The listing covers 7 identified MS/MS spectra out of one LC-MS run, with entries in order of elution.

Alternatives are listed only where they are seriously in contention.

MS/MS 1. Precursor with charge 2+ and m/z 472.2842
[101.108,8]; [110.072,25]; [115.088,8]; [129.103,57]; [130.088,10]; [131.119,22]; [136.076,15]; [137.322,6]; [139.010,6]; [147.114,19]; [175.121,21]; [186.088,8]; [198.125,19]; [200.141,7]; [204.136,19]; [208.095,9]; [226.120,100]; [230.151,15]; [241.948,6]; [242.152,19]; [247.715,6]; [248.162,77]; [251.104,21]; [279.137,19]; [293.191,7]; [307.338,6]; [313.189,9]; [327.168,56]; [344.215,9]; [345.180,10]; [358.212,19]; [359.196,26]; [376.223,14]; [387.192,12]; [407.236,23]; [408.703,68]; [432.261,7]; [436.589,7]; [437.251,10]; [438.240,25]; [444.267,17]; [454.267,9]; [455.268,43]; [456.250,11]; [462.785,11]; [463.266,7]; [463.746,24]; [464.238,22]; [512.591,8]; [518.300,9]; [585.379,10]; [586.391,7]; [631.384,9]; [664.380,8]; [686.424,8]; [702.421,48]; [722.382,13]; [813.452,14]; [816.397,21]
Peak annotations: {"imm. K": 101.108, "y1-18": 129.103, "y1-17": 130.088, "y1": 147.114, "y2": 204.136, "b2": 242.152, "b3": 313.189, "y5": 518.300, "y6": 631.384, "y7": 702.421, "y8-17": 813.452}
Candidate: LQAIKADGK
Assignment confidence: 90%

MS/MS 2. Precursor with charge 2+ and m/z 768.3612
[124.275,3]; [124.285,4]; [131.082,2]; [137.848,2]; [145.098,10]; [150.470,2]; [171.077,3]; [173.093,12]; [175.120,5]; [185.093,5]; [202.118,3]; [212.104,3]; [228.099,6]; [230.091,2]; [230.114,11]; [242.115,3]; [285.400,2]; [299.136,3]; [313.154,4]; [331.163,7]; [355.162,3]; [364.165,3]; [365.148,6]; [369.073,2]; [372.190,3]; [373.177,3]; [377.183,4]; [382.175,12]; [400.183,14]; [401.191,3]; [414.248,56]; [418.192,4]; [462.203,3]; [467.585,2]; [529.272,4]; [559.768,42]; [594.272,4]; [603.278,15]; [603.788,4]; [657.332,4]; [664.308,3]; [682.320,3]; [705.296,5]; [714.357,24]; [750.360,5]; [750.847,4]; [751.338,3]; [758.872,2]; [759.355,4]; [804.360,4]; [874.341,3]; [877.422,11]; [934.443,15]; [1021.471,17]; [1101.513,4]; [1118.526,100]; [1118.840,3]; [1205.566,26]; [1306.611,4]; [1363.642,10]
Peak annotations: {"a2": 145.098, "b2": 173.093, "y1": 175.120, "int. SP": 185.093, "a3": 202.118, "b3-18": 212.104, "b3": 230.114, "int. PSG": 242.115, "b4-18": 313.154, "b4": 331.163, "int. DPAA": 355.162, "int. SGYG": 365.148, "int. TSPS": 373.177, "b5-18": 400.183, "y4": 414.248, "b5": 418.192, "int. PSGYG": 462.203, "y5": 529.272, "y11(2+)": 559.768, "y12-18(2+)": 594.272, "y12(2+)": 603.278, "y6": 657.332, "y14(2+)": 682.320, "y7": 714.357, "precursor-18(2+)": 759.355, "b9-18": 804.360, "y8": 877.422, "y9": 934.443, "y10": 1021.471, "y11-17": 1101.513, "y11": 1118.526, "y12": 1205.566, "y13": 1306.611, "y14": 1363.642}
Candidate: TAGTSPSGYGQDPAAR
Assignment confidence: 99%

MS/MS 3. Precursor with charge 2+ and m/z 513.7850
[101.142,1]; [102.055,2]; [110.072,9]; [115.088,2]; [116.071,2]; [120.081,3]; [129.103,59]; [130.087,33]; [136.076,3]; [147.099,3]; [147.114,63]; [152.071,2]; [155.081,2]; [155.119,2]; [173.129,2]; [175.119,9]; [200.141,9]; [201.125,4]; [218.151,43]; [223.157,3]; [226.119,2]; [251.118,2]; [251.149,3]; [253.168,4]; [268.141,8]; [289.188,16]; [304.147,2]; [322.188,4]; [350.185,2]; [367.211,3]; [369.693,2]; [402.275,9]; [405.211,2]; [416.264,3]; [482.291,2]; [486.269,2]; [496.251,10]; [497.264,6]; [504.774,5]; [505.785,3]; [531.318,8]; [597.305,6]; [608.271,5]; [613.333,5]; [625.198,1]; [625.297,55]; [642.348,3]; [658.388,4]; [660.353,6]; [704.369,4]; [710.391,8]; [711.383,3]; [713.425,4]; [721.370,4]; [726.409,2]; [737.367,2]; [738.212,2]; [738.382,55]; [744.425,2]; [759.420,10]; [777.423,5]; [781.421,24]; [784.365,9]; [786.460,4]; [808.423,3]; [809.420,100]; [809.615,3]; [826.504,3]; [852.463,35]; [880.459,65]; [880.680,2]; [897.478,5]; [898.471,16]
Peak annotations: {"imm. E": 102.055, "y1-18": 129.103, "y1-17": 130.087, "y1": 147.114, "y2-18": 200.141, "y2-17": 201.125, "y2": 218.151, "b2-17": 251.118, "b2": 268.141, "y3": 289.188, "b5-18(2+)": 304.147, "b3-17": 350.185, "b3": 367.211, "b6(2+)": 369.693, "y4": 402.275, "b7(2+)": 405.211, "b4": 496.251, "precursor-18(2+)": 504.774, "y5": 531.318, "a5": 597.305, "b5-17": 608.271, "b5": 625.297, "y6-18": 642.348, "y6": 660.353, "a6": 710.391, "b6": 738.382, "y7": 759.420, "a7": 781.421, "b7": 809.420, "a8": 852.463, "b8": 880.459}
Candidate: [Gln->pyro-Glu]-QRVEELAAK
Assignment confidence: 99%

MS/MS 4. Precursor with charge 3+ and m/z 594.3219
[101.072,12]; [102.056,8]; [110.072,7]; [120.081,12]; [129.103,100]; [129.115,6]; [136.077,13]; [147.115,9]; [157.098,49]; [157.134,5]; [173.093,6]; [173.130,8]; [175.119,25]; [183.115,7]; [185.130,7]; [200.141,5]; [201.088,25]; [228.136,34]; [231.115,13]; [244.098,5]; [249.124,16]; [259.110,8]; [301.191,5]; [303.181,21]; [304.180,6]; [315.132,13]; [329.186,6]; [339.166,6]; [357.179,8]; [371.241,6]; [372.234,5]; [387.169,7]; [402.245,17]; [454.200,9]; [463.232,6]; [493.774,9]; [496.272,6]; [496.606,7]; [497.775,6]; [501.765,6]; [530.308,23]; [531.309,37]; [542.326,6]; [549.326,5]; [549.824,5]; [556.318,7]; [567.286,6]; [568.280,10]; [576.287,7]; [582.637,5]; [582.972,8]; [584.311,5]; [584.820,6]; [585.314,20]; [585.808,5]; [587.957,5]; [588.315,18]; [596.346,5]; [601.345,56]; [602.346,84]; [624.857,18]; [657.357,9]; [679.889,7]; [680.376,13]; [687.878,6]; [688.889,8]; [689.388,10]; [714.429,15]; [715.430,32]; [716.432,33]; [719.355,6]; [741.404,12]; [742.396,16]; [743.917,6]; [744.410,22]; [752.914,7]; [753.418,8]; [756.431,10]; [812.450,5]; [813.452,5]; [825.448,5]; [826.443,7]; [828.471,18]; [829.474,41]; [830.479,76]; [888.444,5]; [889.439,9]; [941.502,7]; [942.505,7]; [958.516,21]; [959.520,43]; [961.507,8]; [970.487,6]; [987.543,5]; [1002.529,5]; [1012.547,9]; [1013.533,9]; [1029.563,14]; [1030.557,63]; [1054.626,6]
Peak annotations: {"imm. Q": 101.072, "a1": 102.056, "imm. H": 110.072, "imm. F": 120.081, "y1-18": 129.103, "y1": 147.115, "a2": 249.124, "b2-18": 259.110, "y3": 301.191, "y7(2+)": 329.186, "b3-18": 387.169, "y6": 542.326, "precursor-18(3+)": 588.315, "y12(2+)": 596.346, "y13(2+)": 624.857, "y7": 657.357, "y14-18(2+)": 679.889, "y14-17(2+)": 680.376, "y14(2+)": 688.889, "y14(2+)+i": 689.388, "y15-18(2+)": 743.917, "y15-17(2+)": 744.410, "y15(2+)": 752.914, "y15(2+)+i": 753.418, "y8": 756.431, "y16(2+)": 826.443, "y11": 1054.626}
Candidate: EFQQGHGLKVDGIAGPK
Assignment confidence: 90%
Further peaks fit a co-eluting peptide: GVAENLAQVQR (2+, m/z 592.83): b2 157.098, y1 175.119, b3 228.136, y2 303.181, b4 357.179, y3 402.245, y4 530.308, y5 601.345, y6 714.429, y7 828.471

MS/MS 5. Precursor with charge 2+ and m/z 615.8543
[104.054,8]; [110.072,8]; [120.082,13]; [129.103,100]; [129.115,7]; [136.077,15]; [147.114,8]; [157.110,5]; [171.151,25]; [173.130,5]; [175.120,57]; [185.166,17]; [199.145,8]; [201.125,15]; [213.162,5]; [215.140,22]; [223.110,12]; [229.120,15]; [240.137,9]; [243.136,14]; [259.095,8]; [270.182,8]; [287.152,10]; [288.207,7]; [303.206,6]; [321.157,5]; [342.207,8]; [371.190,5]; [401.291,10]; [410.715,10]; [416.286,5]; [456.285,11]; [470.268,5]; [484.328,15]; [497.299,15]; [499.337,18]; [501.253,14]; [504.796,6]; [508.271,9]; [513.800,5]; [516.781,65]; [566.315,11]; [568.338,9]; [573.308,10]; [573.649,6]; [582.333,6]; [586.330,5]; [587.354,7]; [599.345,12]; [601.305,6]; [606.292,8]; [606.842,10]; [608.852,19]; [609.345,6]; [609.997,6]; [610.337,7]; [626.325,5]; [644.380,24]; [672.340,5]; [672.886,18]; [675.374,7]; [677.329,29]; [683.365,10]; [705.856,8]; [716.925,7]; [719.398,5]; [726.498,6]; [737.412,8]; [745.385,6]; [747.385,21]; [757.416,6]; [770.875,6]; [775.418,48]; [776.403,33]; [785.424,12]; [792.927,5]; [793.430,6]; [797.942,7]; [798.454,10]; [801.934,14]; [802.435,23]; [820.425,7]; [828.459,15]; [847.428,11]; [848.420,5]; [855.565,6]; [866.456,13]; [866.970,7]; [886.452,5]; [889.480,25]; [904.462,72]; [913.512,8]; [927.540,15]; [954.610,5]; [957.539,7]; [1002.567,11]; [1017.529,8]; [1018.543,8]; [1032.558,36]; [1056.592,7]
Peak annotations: {"imm. M": 104.054, "imm. R": 129.115, "y1-18": 157.110, "a2": 171.151, "y1": 175.120, "b2": 199.145, "y2": 288.207, "int. DIL": 342.207, "y3": 401.291, "b4": 456.285, "y9-17(2+)": 508.271, "y9(2+)": 516.781, "y10(2+)": 566.315, "y5": 587.354, "precursor-18(2+)": 606.842, "y6": 644.380, "y7-18": 757.416, "y7": 775.418, "y8-18": 886.452, "y8": 904.462, "y9": 1032.558, "b10": 1056.592}
Candidate: VVKEMGADILR
Assignment confidence: 99%
Further peaks fit a co-eluting peptide: SLREDALKLHADHRGK (3+, m/z 616.01): y1 147.114, b2 201.125, y4 497.299, b6 672.340, y6 683.365, b7 785.424, y7 820.425, b8 913.512

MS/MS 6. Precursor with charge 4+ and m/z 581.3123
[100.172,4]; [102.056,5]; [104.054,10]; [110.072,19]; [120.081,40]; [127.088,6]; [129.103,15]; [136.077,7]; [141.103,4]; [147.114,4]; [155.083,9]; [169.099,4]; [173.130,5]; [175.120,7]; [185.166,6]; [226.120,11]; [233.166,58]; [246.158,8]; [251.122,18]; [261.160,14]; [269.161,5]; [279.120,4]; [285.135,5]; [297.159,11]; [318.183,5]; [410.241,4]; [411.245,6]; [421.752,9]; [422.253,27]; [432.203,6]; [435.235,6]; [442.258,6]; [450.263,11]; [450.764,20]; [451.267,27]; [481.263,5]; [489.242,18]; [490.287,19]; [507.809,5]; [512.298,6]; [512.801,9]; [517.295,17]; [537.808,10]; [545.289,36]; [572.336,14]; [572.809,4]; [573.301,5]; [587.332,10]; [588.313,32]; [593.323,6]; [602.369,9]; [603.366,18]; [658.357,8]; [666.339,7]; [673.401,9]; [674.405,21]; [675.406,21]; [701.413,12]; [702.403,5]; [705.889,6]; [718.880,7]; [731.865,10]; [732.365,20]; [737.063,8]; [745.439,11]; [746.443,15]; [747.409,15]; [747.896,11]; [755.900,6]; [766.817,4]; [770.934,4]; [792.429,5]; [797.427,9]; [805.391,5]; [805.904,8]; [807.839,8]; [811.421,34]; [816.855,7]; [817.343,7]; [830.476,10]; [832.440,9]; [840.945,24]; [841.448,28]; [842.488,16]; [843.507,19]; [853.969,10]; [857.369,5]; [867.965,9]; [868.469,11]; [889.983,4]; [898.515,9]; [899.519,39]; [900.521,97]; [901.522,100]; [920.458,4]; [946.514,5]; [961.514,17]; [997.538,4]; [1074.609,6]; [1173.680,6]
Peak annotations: {"imm. E": 102.056, "imm. M": 104.054, "y1": 175.120, "y2": 246.158, "b4": 432.203, "y8-17(2+)": 435.235, "y4": 489.242, "a5": 517.295, "b5": 545.289, "y5": 588.313, "y16(3+)": 593.323, "b13(2+)": 718.880, "y13-18(2+)": 747.896, "y14(2+)": 792.429, "b15(2+)": 811.421, "y15-17(2+)": 832.440, "y15(2+)": 840.945, "y15(2+)+i": 841.448, "b16(2+)": 867.965, "y8-18": 868.469}
Candidate: RMGSLPPAERPLMGQIVNEAR
Assignment confidence: 99%
Further peaks fit a co-eluting peptide: FIGPAAISQVR (2+, m/z 579.84): b2 261.160, b3 318.183, y5 602.369, y6 673.401, y9 898.515

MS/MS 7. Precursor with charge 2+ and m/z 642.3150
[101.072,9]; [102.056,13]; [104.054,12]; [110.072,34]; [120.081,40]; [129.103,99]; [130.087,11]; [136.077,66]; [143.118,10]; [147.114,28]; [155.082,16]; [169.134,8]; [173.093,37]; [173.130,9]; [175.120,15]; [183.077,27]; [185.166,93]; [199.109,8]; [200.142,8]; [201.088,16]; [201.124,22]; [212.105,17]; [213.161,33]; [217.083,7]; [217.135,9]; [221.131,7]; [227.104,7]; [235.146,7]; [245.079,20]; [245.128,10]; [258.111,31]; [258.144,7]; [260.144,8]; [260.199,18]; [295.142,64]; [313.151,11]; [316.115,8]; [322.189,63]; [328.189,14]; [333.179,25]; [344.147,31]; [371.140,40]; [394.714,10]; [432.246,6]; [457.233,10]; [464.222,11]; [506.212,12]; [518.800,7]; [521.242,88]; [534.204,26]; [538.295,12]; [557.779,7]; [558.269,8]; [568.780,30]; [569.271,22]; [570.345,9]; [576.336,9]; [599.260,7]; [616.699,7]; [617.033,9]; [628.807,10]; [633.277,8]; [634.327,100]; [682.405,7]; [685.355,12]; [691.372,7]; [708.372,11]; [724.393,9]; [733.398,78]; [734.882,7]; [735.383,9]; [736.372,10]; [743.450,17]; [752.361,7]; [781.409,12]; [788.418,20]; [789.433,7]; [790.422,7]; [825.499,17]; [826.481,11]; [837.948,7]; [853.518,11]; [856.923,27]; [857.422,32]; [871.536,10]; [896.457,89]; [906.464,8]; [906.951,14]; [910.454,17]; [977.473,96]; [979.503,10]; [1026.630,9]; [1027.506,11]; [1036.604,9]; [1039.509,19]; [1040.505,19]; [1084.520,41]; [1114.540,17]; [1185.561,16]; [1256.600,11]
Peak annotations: {"imm. E": 102.056, "imm. F": 120.081, "y1-18": 129.103, "y1-17": 130.087, "imm. Y": 136.077, "y1": 147.114, "a2": 217.135, "b2": 245.128, "y2": 260.199, "y4": 538.295, "y10(2+)": 568.780, "y6": 724.393, "y8": 910.454, "y9": 1039.509, "y9+i": 1040.505}
Candidate: FPEDASVYDLK
Assignment confidence: 90%
Further peaks fit a co-eluting peptide: IVDEVLAAHPQSVEDFR (3+, m/z 642.34): y1 175.120, b2 213.161, y2 322.189, b3 328.189, b4 457.233, y6 752.361, y8 977.473, y9 1114.540

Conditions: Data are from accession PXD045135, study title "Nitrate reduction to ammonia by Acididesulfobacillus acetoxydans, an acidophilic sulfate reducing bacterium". The sample was sourced from Acididesulfobacillus acetoxydans. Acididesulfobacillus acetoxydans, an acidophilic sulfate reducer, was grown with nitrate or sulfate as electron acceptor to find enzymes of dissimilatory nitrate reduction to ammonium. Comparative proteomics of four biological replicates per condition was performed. Sample conditions: strain: DSM 29876; material: cells; medium: anoxic basal medium with glycerol and yeast extract; time: mid-exponential phase; treatment: nitrate as electron acceptor (20 mM nitrate). Digestion: trypsin. Acquisition: HCD on Orbitrap Exploris 480.